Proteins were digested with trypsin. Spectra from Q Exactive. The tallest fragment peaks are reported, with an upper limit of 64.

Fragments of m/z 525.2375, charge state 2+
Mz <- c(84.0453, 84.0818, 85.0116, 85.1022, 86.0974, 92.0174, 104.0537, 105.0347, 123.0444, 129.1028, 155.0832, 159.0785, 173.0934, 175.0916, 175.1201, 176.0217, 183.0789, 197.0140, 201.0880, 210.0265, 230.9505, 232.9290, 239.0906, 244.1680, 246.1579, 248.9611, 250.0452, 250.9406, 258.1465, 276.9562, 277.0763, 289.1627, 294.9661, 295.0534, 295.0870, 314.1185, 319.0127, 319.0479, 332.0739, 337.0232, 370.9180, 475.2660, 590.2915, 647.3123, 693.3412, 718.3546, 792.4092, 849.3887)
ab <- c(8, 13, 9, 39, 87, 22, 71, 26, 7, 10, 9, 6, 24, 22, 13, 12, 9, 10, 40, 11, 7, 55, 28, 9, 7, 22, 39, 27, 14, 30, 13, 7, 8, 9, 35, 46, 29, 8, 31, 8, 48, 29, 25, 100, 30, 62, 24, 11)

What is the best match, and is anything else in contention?
EAMAGN[+0.9840]SVNR
Probability: 98%
Could also be: -

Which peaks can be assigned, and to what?
y6+ at 647.3123, imm(M) at 104.0537, y7+ at 718.3546, b3-H2O+ at 314.1185, b2+ at 201.0880, y4+ at 475.2660, y5+ at 590.2915, a2+ at 173.0934, y1+ at 175.1201, y8+ at 849.3887, b2-H2O+ at 183.0789, imm(E-H2O) at 84.0453, y2+ at 289.1627

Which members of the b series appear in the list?
b2.

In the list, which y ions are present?
y1, y2, y4, y5, y6, y7 and y8.

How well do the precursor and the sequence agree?
Computed m/z 525.2377, giving -0.3 ppm error.

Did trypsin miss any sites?
None.